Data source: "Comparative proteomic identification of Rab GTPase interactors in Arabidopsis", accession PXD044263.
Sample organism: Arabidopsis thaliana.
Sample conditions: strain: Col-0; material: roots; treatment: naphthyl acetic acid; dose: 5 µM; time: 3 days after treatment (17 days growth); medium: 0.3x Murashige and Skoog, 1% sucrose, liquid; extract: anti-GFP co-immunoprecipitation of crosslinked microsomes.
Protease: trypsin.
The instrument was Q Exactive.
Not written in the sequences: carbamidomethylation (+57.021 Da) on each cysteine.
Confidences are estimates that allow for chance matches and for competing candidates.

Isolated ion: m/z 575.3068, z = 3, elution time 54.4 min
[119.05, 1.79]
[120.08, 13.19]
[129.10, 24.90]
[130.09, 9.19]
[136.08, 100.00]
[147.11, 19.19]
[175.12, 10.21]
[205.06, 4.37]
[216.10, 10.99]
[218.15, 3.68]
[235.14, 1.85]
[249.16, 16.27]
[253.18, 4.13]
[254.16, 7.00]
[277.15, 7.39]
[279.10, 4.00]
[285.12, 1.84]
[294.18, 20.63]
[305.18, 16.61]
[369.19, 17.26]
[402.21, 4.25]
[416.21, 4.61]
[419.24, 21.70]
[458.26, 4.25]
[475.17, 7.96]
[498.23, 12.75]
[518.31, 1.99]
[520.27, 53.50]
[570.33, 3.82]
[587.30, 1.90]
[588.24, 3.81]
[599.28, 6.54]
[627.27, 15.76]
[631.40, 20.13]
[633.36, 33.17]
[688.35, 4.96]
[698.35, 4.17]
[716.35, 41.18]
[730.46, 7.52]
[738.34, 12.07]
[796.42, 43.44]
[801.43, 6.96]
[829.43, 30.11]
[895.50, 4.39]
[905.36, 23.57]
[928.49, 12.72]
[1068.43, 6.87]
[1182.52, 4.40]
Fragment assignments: 136.08 -> imm. Y, 520.27 -> y5, 796.42 -> y7, 716.35 -> b6, 633.36 -> y6, 829.43 -> b7, 129.10 -> y1-H2O, 147.11 -> y1, 305.18 -> y3, 249.16 -> YI-CO internal, 928.49 -> b8, 216.10 -> SQ internal, 130.09 -> y1-NH3, 475.17 -> TDEE internal, 277.15 -> YI internal, 688.35 -> a6, 416.21 -> y4-NH3, 895.50 -> y8, 458.26 -> b4, 698.35 -> b6-H2O, 218.15 -> y2, 587.30 -> b5
Best candidate: KLTDEEIVYISQSAK (confidence 0.99)
Chemical formula: C76H126N18O27 | Matched intensity: 66% | Backbone bonds with an ion: 10 of 14 | From protein: Gamma carbonic anhydrase 2, mitochondrial (GAMMACA2, Q9C6B3) | Observed mass: 1722.899 Da | Residues the ladder does not order: K1-D4, S11-Q12